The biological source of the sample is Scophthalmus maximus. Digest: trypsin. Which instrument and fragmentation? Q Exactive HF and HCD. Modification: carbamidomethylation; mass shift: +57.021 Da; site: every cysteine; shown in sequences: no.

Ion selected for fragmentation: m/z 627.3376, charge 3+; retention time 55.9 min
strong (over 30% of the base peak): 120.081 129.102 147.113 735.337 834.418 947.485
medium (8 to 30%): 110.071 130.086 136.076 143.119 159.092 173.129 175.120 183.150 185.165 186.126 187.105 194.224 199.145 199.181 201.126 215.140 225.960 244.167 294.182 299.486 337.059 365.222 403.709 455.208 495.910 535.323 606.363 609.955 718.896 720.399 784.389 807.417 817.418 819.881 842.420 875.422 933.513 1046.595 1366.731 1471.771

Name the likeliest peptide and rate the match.
DKYGGVDVLVNNAGIAFK
Conf.: almost certain
Other contenders: none

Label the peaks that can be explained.
120.081 imm F, 129.102 y1-H2O, 130.086 y1-NH3, 136.076 imm Y, 147.113 y1, 294.182 y2, 365.222 y3, 535.323 y5, 606.363 y6, 720.399 y7, 735.337 b7, 817.418 y8-NH3, 933.513 y9, 947.485 b9, 1046.595 y10

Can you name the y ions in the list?
y1, y2, y3, y5, y6, y7, y9 and y10.

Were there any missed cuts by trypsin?
The missed-cleavage count is 1, with no cut after K2.

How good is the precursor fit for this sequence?
Referenced to the computed m/z of 627.3353, the error is +3.7 ppm.

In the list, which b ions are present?
b7 and b9.